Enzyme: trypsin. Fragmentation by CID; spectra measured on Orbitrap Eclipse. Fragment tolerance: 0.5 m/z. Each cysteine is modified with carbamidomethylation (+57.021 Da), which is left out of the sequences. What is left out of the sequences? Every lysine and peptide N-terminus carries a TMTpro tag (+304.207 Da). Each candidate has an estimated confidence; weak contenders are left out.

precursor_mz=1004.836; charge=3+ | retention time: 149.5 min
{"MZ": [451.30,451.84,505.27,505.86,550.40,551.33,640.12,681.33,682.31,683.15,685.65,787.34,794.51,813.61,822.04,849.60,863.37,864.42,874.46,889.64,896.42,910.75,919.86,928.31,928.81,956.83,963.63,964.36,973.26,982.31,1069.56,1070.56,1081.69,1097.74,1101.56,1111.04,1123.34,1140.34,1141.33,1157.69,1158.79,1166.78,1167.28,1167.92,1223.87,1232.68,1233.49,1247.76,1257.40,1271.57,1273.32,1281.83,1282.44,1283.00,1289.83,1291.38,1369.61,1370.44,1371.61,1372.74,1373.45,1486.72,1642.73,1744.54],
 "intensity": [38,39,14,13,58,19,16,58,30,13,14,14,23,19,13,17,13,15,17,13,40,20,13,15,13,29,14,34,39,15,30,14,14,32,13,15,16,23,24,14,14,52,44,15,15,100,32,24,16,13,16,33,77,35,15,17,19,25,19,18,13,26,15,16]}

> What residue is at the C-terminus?
Lysine, i.e. K.

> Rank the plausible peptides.
1) SIEDFLSCLDSATEACDIMVK	99%

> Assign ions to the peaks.
451.30 -> y1, 505.27 -> b2, 550.40 -> y2, 551.33 -> y2 M+1, 681.33 -> y3, 682.31 -> y3 M+1, 794.51 -> y4, 822.04 -> b12^2+, 863.37 -> b13-H2O^2+, 896.42 -> b5, 963.63 -> b15-H2O^2+, 1069.56 -> y6, 1070.56 -> y6 M+1, 1157.69 -> b18-H2O^2+, 1166.78 -> b18^2+, 1281.83 -> b20^2+, 1369.61 -> b9, 1642.73 -> b12

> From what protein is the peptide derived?
E3 UFM1-protein ligase 1 (Ufl1, Q8CCJ3), residues 633 to 653.

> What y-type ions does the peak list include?
y1, y2, y3, y4 and y6.